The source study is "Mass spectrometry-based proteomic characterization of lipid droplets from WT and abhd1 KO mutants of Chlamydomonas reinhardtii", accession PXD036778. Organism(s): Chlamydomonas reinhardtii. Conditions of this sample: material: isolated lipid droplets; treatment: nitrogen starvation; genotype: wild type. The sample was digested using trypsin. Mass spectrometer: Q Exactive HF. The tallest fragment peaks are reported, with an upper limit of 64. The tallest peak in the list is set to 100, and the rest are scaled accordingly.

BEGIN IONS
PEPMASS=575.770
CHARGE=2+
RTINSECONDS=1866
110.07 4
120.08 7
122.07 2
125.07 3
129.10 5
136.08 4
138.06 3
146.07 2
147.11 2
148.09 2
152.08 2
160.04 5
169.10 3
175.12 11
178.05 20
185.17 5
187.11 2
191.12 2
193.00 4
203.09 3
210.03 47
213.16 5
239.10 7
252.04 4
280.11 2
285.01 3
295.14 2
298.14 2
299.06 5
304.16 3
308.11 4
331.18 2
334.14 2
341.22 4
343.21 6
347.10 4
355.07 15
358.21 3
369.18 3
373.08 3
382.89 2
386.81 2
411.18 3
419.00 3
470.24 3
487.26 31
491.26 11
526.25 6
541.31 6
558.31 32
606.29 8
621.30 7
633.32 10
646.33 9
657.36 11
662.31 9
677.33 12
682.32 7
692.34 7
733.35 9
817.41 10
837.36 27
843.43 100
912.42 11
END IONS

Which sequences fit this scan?
* FC[Carbamidomethyl]GEVAPGSAR (0.99)

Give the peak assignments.
y(1)+ 175.12 | y(5)+ 487.26 | y(6)+ 558.31 | y(7)+ 657.36 | y(9)+ 843.43 | b(2)+ 308.11 | y(5)-NH3+ 470.24 | a(2)+ 280.11 | int C[Carbamidomethyl]GE 347.10 | imm. F 120.08
Probably co-isolated: VLVC[Carbamidomethyl]ADGATSR, 2+, precursor 574.79. Ions: b(2)+ 213.16 | y(5)+ 491.26 | y(6)+ 606.29 | y(7)+ 677.33 | y(8)+ 837.36